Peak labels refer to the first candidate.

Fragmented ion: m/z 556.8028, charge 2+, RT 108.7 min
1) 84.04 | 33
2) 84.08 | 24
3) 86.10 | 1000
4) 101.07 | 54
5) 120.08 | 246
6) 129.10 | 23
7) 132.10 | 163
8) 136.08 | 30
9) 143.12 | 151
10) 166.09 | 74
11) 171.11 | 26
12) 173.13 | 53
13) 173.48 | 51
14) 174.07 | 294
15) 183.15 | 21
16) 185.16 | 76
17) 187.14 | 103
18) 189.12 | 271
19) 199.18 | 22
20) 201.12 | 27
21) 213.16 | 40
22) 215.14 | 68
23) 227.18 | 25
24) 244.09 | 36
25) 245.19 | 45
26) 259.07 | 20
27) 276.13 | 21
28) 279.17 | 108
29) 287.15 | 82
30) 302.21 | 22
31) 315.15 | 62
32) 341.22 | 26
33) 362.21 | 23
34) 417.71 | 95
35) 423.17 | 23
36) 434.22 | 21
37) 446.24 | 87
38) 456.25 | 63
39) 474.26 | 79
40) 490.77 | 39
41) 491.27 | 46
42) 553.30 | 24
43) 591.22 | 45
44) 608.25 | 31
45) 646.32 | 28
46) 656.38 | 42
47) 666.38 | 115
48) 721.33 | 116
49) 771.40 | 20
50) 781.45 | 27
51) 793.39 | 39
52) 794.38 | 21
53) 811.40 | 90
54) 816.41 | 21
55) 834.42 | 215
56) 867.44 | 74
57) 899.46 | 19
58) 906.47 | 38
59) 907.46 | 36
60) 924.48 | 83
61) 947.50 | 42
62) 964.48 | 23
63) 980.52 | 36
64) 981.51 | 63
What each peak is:
86.10	immonium L/I
120.08	immonium F
132.10	y1
171.11	y2-H2O
187.14	a2
189.12	y2
215.14	b2
302.21	y3
362.21	b3
646.32	b6-H2O
793.39	b7-H2O
794.38	b7-NH3
811.40	b7
906.47	b8-H2O
907.46	b8-NH3
924.48	b8
964.48	b9-NH3
981.51	b9
Rank 1: TLFTSNFIGI
Probability: 99%
Modified residues: none
Precursor error: -0.3 ppm
Matched intensity: 47%
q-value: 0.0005
From protein: Dol-P-Man:Man(5)GlcNAc(2)-PP-Dol alpha-1,3-mannosyltransferase (ALG3, Q92685)
Location: 341-350
Residues the ladder does not order: T1-L2, T4-F7

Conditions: The specimen is from Homo sapiens. Experimental condition: run type: fraction series; strain: SK-N-MC expressing HLA-A*02:01; material: cells; health: Ewing sarcoma; treatment: interferon gamma; dose: 100 IU/mL; time: 24 h; extract: HLA class I peptides (bb7.2 immunoprecipitation); fraction: 9. Enzyme field: none; sample not digested. Instrument: Orbitrap Fusion; fragmentation: HCD.